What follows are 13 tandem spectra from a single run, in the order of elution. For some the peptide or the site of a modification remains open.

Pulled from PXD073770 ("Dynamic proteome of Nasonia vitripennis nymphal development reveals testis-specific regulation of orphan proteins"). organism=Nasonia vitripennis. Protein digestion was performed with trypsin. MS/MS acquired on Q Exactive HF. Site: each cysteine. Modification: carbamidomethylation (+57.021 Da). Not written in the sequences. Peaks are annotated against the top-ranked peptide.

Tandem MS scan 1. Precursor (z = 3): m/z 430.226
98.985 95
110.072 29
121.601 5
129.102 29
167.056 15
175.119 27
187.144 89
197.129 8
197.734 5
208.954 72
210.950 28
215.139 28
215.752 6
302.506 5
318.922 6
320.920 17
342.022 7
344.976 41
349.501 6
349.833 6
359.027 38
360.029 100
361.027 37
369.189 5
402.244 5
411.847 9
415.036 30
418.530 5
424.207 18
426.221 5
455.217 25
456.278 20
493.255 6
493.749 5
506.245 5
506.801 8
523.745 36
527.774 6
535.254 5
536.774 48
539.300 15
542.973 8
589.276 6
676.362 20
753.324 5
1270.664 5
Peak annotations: {"187.144": "a2", "536.774": "y9 2+", "110.072": "immonium H", "215.139": "b2", "175.119": "y1", "676.362": "y5", "539.300": "y4", "197.129": "b2-H2O", "527.774": "y9-H2O 2+", "493.255": "y8 2+", "402.244": "y3"}
Ranked matches:
1) TISTAHHHVQR at M+2 (confidence 0.90)

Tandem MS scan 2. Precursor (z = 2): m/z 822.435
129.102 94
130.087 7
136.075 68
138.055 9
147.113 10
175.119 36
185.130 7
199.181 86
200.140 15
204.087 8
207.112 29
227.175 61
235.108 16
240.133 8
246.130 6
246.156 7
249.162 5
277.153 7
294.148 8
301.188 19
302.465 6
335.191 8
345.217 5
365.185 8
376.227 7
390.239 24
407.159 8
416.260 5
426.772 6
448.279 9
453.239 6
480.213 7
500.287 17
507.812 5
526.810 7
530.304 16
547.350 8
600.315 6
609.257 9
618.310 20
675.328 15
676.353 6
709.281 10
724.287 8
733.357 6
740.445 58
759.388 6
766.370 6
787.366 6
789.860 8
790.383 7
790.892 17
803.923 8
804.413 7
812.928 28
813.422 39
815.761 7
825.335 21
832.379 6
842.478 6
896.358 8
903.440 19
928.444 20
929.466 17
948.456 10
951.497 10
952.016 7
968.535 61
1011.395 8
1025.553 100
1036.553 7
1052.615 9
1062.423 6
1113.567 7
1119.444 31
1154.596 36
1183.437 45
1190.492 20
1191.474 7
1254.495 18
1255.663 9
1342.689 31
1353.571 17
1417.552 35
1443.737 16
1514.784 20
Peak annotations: {"1025.553": "y9", "968.535": "y8", "740.445": "y6", "813.422": "p-NH3 2+", "1154.596": "y10", "175.119": "y1", "1342.689": "y12", "812.928": "p-H2O 2+", "618.310": "b6", "1514.784": "y14", "301.188": "b3", "903.440": "b9", "1443.737": "y13", "530.304": "y4", "675.328": "b7", "200.140": "b2", "951.497": "y8-NH3", "1255.663": "y11", "1113.567": "b11", "416.260": "y3"}
Ranked matches:
1) KATSTEGPMPINQIR at M+1 (confidence 0.99)

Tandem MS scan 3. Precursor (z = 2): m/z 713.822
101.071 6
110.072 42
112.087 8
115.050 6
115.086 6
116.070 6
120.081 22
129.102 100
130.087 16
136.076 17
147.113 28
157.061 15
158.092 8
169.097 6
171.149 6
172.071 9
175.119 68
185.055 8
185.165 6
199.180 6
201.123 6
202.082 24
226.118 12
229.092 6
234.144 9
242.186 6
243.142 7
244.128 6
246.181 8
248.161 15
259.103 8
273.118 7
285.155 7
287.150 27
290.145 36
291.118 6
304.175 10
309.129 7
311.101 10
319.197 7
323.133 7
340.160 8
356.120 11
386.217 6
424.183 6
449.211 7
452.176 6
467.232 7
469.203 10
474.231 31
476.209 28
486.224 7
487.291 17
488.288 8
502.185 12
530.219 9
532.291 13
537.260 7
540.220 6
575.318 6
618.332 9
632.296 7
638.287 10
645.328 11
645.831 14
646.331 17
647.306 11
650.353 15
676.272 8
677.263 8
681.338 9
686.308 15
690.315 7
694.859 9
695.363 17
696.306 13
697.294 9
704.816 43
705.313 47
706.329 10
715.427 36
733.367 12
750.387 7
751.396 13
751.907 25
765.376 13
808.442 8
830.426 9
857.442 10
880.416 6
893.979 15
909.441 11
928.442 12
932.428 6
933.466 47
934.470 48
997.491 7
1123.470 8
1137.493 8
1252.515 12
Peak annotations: {"175.119": "y1", "705.313": "p-NH3 2+", "704.816": "p-H2O 2+", "290.145": "y2", "476.209": "y4", "287.150": "b2-NH3", "120.081": "immonium F", "646.331": "b5", "532.291": "b4", "733.367": "b6", "1252.515": "b10", "304.175": "b2", "618.332": "a5", "677.263": "y5-NH3", "158.092": "y1-NH3", "112.087": "immonium R-NH3", "676.272": "y5-H2O", "1137.493": "b9", "1123.470": "y9", "273.118": "y2-NH3", "386.217": "b3-NH3"}
Ranked matches:
1) FRVENSW[Dioxidation]GEDR (confidence 0.90)

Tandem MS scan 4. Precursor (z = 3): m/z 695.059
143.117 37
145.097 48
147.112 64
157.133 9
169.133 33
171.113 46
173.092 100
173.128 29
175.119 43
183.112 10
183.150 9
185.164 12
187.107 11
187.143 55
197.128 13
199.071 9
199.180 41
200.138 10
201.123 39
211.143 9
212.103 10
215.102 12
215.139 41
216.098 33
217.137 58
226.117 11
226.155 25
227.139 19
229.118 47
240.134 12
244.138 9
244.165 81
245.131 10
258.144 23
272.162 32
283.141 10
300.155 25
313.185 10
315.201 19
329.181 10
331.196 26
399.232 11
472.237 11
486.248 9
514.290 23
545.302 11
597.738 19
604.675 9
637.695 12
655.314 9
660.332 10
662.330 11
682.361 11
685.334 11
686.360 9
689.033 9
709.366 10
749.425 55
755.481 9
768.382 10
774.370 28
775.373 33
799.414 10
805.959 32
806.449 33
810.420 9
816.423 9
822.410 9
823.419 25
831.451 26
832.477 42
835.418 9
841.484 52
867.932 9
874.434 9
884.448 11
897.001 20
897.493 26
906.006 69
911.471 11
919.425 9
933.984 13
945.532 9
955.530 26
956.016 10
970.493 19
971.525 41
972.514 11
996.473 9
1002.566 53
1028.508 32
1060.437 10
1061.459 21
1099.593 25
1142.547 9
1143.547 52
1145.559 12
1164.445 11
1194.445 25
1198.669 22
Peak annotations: {"173.092": "b2", "244.165": "y2", "906.006": "y17 2+", "147.112": "y1", "749.425": "y14 2+", "841.484": "y16 2+", "145.097": "a2", "832.477": "y16-H2O 2+", "805.959": "y15 2+", "272.162": "b3", "897.493": "y17-NH3 2+", "955.530": "y18 2+", "226.155": "y2-H2O", "1099.593": "y10", "300.155": "int(AVE)", "514.290": "y5", "1198.669": "y11", "897.001": "y17-H2O 2+", "315.201": "y3", "227.139": "y2-NH3", "399.232": "int(GNKV)", "911.471": "b18-NH3 2+", "472.237": "b5", "313.185": "y6-NH3 2+", "329.181": "int(VQT)", "755.481": "y7"}
Ranked matches:
1) TAVEALGNKVQTDLKAQAPK at M+1 (confidence 0.99)

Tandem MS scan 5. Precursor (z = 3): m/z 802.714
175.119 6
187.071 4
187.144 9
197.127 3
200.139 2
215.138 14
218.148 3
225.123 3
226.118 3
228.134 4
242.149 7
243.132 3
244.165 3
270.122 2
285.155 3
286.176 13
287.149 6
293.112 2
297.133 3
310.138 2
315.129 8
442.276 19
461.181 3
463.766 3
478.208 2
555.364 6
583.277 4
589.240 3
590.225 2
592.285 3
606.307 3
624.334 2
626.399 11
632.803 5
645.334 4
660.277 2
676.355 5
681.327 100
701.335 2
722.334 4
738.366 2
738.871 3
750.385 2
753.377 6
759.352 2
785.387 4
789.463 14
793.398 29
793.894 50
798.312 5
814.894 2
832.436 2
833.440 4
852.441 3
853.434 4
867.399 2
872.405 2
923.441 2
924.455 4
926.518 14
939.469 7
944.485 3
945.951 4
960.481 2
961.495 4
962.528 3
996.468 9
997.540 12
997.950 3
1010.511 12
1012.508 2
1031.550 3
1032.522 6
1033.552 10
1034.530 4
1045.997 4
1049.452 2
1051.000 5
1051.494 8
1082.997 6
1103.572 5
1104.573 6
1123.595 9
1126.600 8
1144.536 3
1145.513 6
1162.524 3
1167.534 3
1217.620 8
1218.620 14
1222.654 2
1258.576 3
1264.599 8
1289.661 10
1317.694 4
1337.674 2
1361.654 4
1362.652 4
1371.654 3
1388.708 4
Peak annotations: {"996.468": "y16 2+", "315.129": "b3", "1045.997": "y17 2+", "187.071": "b2", "945.951": "y15 2+", "1144.536": "y9", "1258.576": "y10", "1371.654": "y11", "814.894": "y13 2+", "750.385": "y12 2+", "872.405": "y14 2+"}
Ranked matches:
1) GEQVTFDEKLNCFSACMLKK at M+1 (confidence 0.90)

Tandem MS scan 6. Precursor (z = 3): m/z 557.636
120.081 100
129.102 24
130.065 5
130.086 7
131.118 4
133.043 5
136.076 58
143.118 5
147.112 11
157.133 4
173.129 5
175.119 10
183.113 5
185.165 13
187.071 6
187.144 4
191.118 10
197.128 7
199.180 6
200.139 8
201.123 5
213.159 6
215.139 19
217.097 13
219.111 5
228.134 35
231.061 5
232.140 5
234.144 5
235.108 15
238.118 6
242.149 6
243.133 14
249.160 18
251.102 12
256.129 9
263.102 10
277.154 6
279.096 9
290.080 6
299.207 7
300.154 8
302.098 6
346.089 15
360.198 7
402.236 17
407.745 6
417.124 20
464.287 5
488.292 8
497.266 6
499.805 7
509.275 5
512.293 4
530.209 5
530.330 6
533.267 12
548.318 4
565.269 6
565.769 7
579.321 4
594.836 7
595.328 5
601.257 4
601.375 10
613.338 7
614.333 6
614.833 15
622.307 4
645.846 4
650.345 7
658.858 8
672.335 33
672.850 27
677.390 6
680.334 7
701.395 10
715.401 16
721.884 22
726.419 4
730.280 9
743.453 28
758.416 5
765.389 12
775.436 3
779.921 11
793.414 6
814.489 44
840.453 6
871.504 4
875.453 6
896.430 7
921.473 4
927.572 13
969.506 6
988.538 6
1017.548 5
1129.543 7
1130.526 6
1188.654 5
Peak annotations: {"814.489": "y8", "228.134": "b3", "743.453": "y7", "721.884": "y14 2+", "417.124": "int(DDDA)", "614.833": "y12 2+", "346.089": "int(DDD)", "927.572": "y9", "175.119": "y1", "601.375": "y5", "488.292": "y4", "200.139": "a3", "300.154": "int(DAL)", "360.198": "y3", "499.805": "y10 2+", "407.745": "y8 2+", "302.098": "int(DDA)", "464.287": "y9 2+", "232.140": "y2", "548.318": "y11-H2O 2+", "726.419": "y7-NH3"}
Ranked matches:
1) GGLVDDDALAAALKQGR at M+1 (confidence 0.99)

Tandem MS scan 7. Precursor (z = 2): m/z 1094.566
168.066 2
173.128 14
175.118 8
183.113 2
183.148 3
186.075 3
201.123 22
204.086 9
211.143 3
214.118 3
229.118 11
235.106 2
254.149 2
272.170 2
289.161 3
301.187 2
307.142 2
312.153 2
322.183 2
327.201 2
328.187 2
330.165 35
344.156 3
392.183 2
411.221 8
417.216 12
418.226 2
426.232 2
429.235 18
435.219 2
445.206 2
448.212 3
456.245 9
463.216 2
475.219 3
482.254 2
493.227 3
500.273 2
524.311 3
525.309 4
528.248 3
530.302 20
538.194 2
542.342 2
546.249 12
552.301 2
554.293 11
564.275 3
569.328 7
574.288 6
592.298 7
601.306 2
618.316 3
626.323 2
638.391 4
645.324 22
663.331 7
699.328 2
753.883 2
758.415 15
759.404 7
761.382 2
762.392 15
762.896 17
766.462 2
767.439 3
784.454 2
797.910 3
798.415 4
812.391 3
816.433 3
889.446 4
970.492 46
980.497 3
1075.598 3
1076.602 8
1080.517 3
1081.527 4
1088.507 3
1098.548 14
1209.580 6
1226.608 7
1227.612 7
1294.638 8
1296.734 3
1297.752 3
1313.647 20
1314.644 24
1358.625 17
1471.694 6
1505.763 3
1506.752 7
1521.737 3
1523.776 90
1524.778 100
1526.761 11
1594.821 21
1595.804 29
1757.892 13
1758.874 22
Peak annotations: {"1524.778": "y13 isotope", "1523.776": "y13", "970.492": "y8", "330.165": "b3", "645.324": "y5", "201.123": "b2", "1594.821": "y14", "530.302": "y4", "429.235": "b4", "762.896": "y13 2+ isotope", "758.415": "y6", "762.392": "y13 2+", "173.128": "a2", "1098.548": "y9", "417.216": "y3", "554.293": "int(PISQQ)", "229.118": "int(VE)", "411.221": "b4-H2O", "175.118": "y1", "663.331": "b6", "1506.752": "y13-NH3", "1227.612": "y10 isotope", "1226.608": "y10", "592.298": "b5", "574.288": "b5-H2O", "1209.580": "y10-NH3", "1081.527": "y9-NH3", "798.415": "y14 2+ isotope", "289.161": "y2", "211.143": "int(PI)", "797.910": "y14 2+", "183.148": "int(PI-CO)", "344.156": "int(SQQ)", "1505.763": "y13-H2O", "753.883": "y13-NH3 2+", "463.216": "int(EVYA)", "392.183": "int(EVY)", "328.187": "int(VEV)", "183.113": "b2-H2O", "426.232": "int(PISQ)", "312.153": "b3-H2O", "235.106": "int(YA)"}
Ranked matches:
1) TVEVYAPISQQPDLDIQNR at M+2 (confidence 0.99)

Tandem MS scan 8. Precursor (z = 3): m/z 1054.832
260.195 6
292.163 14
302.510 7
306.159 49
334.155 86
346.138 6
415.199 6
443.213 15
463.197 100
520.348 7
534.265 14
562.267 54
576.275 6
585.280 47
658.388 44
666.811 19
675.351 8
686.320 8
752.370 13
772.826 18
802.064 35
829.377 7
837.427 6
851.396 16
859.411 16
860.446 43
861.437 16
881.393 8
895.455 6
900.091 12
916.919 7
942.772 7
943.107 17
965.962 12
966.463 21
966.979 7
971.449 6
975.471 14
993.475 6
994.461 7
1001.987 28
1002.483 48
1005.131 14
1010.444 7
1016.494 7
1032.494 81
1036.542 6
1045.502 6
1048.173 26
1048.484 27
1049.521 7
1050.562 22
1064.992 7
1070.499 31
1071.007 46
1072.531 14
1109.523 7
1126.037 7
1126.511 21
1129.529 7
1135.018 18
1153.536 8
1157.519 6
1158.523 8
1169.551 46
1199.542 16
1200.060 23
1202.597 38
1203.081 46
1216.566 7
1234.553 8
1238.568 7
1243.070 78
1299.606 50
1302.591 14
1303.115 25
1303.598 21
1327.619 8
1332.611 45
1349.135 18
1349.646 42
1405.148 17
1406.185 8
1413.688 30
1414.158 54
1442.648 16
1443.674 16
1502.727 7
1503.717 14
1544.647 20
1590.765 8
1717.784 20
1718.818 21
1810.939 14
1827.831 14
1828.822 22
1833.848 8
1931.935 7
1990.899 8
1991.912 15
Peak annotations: {"463.197": "b3", "334.155": "b2", "1032.494": "y9", "1243.070": "y22 2+", "562.267": "b4", "1299.606": "y23 2+", "306.159": "a2", "1002.483": "y18 2+ isotope", "585.280": "y10 2+", "1071.007": "y19 2+ isotope", "1169.551": "y10", "1332.611": "y11", "658.388": "y5", "860.446": "y7", "1349.646": "y24 2+ isotope", "1070.499": "y19 2+", "1001.987": "y18 2+", "1828.822": "b16 isotope", "1126.511": "y20-NH3 2+", "1717.784": "y15", "666.811": "y11 2+", "1135.018": "y20 2+", "1349.135": "y24 2+", "943.107": "y25 3+ isotope", "1405.148": "y25-NH3 2+", "1442.648": "b12", "1199.542": "y21 2+", "859.411": "y15 2+", "1991.912": "b17 isotope", "975.471": "y8", "1827.831": "b16", "1990.899": "b17", "675.351": "b5", "1327.619": "b11", "1234.553": "y22-NH3 2+", "1158.523": "b9 isotope", "1502.727": "y13", "1129.529": "a9", "916.919": "y16 2+", "942.772": "y25 3+", "829.377": "b14 2+", "1126.037": "y20-H2O 2+", "1157.519": "b9", "576.275": "y10-H2O 2+", "993.475": "y18-NH3 2+", "415.199": "int(WEV)"}
Ranked matches:
1) FWEVISEEHGIDQSGIYHGDSDLQLER at M+3 (confidence 0.99)

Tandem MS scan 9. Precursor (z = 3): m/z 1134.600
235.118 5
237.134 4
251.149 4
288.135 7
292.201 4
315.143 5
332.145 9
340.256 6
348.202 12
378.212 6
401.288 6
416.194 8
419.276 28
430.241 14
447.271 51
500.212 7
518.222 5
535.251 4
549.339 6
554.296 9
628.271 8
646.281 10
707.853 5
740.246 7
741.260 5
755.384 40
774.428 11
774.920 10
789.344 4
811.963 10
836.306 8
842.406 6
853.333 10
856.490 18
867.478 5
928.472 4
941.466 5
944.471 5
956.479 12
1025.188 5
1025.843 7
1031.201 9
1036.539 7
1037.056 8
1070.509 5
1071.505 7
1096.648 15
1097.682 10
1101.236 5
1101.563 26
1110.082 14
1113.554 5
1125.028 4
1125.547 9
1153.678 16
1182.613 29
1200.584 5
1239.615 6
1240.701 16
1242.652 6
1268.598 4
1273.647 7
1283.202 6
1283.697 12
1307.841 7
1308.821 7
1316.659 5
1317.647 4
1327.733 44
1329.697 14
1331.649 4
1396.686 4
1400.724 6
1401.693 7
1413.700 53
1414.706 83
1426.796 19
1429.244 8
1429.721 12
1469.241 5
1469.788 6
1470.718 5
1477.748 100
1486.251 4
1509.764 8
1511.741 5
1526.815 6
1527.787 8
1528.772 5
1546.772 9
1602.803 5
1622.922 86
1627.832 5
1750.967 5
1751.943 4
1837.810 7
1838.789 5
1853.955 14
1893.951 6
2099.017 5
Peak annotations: {"1477.748": "y27 2+", "447.271": "b4", "1182.613": "y11", "419.276": "a4", "1101.563": "b20-NH3 2+", "856.490": "y8", "430.241": "y4", "1853.955": "y17", "1110.082": "b20 2+", "1329.697": "y12", "348.202": "int(PLH)", "774.428": "b14 2+", "1429.244": "y26 2+", "1036.539": "b19 2+", "1400.724": "y13", "1469.241": "y27-NH3 2+", "944.471": "b17 2+", "1113.554": "y20 2+", "1602.803": "y29 2+", "1101.236": "y30 3+", "1627.832": "y15", "1486.251": "b27 2+", "292.201": "b3-H2O"}
Ranked matches:
1) VPLHPGSFNLITRDPENLAFPNDLAIEPASR at M+1 (confidence 0.90)

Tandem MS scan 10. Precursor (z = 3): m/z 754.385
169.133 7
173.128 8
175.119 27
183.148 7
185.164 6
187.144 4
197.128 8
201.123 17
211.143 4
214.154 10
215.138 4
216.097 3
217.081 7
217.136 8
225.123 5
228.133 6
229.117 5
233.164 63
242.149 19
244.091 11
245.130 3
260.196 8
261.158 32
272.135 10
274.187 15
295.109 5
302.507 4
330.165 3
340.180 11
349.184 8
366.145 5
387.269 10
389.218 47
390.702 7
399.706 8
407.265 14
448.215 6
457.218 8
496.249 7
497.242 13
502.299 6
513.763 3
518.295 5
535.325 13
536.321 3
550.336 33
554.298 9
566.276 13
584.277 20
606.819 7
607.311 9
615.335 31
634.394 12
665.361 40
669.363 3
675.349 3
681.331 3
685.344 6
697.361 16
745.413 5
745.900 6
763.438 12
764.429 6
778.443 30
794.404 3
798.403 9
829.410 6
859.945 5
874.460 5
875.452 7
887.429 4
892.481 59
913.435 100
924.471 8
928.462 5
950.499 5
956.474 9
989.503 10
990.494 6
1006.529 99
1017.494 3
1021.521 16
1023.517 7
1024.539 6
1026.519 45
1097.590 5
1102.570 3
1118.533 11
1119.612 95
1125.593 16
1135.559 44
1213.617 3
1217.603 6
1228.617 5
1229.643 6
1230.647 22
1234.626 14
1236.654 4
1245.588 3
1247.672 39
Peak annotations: {"1006.529": "y9", "892.481": "y8", "1135.559": "y10", "175.119": "y1", "584.277": "b6-NH3", "1125.593": "b10", "697.361": "b7-NH3", "1118.533": "y10-NH3", "989.503": "y9-NH3", "349.184": "b7-NH3 2+", "875.452": "y8-NH3", "1024.539": "b9", "745.413": "y7"}
Ranked matches:
1) GKAWGTLYFTENFTDALVAR at M+1 (confidence 0.35)

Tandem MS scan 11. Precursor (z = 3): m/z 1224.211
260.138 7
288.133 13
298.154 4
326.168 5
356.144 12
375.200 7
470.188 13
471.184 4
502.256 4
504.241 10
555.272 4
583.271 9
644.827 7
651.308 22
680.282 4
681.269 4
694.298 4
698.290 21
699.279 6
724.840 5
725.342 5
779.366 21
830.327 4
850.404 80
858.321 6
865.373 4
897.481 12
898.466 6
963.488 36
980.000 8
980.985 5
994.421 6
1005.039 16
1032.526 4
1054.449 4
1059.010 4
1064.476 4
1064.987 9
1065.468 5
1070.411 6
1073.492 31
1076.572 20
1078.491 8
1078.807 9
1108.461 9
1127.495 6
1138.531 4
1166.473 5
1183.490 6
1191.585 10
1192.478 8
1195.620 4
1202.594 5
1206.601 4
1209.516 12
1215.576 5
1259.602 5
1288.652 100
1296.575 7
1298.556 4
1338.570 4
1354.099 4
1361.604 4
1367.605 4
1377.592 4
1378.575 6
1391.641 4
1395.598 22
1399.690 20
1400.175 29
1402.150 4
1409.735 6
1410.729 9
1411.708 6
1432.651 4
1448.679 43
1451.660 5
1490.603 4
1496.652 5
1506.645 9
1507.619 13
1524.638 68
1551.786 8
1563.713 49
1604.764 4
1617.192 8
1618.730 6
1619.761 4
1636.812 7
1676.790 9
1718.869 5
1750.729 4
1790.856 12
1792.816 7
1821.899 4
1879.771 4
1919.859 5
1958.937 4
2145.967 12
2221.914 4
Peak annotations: {"1288.652": "y11", "850.404": "y7", "1524.638": "b12", "1563.713": "y13", "1448.679": "y12", "963.488": "y8", "1073.492": "y18 2+", "651.308": "y5", "1395.598": "b11", "779.366": "y6", "698.290": "b11 2+", "1076.572": "y9", "1507.619": "b12-NH3", "470.188": "int(PEEN)", "288.133": "int(TW)", "356.144": "int(EPE)", "1209.516": "b10", "2145.967": "y18", "1790.856": "y15", "504.241": "y4", "1191.585": "y10", "583.271": "int(PEENL)", "1676.790": "y14", "1108.461": "b9", "1506.645": "b12-H2O", "1064.987": "y18-NH3 2+", "1192.478": "b10-NH3", "375.200": "y3", "644.827": "y11 2+", "260.138": "int(TW-CO)", "1378.575": "b11-NH3", "994.421": "b8", "725.342": "y12 2+ isotope", "326.168": "int(PDL)", "1919.859": "y16", "724.840": "y12 2+", "2221.914": "b18", "1377.592": "b11-H2O", "1367.605": "a11", "1879.771": "b15", "298.154": "b2-NH3", "1064.476": "y18-H2O 2+", "865.373": "b7", "1750.729": "b14"}
Ranked matches:
1) WKGYSNEENTWEPEENLDCPDLIAQFEEAR at M+1 (confidence 0.99)

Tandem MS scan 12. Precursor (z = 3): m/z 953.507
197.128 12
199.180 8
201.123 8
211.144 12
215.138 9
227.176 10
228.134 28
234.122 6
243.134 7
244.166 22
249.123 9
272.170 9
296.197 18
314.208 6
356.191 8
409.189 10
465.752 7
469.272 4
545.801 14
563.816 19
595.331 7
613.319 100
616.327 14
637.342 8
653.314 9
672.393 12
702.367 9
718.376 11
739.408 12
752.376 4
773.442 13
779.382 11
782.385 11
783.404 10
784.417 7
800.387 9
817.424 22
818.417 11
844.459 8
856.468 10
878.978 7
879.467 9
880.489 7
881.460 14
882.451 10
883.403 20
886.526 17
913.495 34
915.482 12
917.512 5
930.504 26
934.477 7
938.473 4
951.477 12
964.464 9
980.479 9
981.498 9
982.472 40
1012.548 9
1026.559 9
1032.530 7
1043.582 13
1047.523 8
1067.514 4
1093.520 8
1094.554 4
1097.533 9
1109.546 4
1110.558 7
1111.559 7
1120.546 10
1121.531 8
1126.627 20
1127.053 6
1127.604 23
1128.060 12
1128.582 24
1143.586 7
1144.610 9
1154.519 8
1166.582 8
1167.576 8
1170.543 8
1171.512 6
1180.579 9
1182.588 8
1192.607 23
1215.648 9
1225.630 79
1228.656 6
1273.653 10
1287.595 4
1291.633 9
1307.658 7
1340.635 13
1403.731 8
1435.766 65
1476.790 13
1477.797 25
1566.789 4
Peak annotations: {"613.319": "y11 2+", "1225.630": "y11", "1435.766": "y13", "913.495": "b8-NH3", "228.134": "b2", "930.504": "b8", "1128.582": "y10", "1127.604": "b10-NH3", "817.424": "b7", "244.166": "y2", "1126.627": "b10-H2O", "1043.582": "b9", "718.376": "y13 2+", "1012.548": "y18-NH3 2+", "800.387": "b7-NH3", "653.314": "int(PPDTEI)", "1026.559": "b9-NH3", "356.191": "b3", "1111.559": "y10-NH3", "1110.558": "y10-H2O", "1566.789": "y14", "469.272": "b4"}
Ranked matches:
1) VQQLYNALITFMPLPPDTEITEVPK at M+1 (confidence 0.90)

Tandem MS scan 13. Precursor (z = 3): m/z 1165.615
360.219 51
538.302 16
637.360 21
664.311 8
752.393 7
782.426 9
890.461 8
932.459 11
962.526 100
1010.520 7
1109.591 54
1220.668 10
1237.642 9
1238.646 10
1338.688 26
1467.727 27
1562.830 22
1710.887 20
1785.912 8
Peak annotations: {"962.526": "y8", "1109.591": "y9", "1467.727": "y12", "1338.688": "y11", "1562.830": "b15", "637.360": "y5", "1710.887": "y14-NH3", "538.302": "y4", "1238.646": "y10 isotope", "1220.668": "b12", "1237.642": "y10", "752.393": "y6"}
Ranked matches:
1) SIIGLLQSHATVENVFGFLETQFPIDVSYLR at M+1 (confidence 0.70)
2) SIIGLLQSHATVEN[Deamidated]VFGFLETQFPIDVSYLR (confidence 0.10)
3) SIIGLLQ[Deamidated]SHATVENVFGFLETQFPIDVSYLR (confidence 0.05)